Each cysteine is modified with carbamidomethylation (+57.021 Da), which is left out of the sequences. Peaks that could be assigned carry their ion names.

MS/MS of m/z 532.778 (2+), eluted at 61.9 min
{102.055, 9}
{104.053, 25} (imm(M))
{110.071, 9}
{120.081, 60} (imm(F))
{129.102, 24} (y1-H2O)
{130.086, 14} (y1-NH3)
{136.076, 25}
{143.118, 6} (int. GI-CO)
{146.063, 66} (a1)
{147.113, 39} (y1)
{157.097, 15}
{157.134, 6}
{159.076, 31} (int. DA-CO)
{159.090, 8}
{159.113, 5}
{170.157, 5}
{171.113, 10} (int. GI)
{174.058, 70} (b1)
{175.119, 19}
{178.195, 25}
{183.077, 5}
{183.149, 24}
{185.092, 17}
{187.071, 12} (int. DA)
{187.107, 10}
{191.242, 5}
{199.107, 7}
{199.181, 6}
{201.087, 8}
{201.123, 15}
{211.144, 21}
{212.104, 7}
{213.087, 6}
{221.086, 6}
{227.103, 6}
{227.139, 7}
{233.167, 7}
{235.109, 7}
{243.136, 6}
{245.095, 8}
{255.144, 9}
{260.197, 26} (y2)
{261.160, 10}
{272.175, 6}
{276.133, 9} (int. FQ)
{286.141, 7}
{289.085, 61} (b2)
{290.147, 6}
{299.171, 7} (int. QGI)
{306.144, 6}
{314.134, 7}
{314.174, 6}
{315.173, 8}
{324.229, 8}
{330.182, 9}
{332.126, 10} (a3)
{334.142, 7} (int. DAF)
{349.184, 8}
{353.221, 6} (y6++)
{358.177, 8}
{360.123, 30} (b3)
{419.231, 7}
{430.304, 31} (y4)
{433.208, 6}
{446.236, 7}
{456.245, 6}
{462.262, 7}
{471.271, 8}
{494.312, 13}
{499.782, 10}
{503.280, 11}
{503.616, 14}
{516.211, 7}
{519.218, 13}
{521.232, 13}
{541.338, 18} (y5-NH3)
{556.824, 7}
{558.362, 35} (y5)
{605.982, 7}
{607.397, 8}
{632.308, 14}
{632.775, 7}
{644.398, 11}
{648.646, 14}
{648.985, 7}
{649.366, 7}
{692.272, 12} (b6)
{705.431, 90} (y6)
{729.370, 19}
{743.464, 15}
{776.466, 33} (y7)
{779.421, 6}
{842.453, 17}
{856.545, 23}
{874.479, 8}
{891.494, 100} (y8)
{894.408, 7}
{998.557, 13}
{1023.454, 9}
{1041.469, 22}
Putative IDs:
#1 [+42.0106]-MDAFQGILK	99%
Molecular formula: C48H77N11O14S
Theoretical neutral mass: 1063.5372 Da
Measured neutral mass: 1063.541 Da
Residues the ladder does not order: none

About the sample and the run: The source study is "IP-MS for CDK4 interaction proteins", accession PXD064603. Sample organism: Homo sapiens. Recorded for this sample: strain: HEK-293T; material: cells; genotype: Flag-CDK4 overexpression; treatment: anti-Flag immunoprecipitation; time: 48 h after transfection; extract: Flag M2-agarose pull-down, SDS-PAGE. Proteins were subjected to digestion with trypsin. MS2 spectra: HCD, acquired on Orbitrap Fusion Lumos.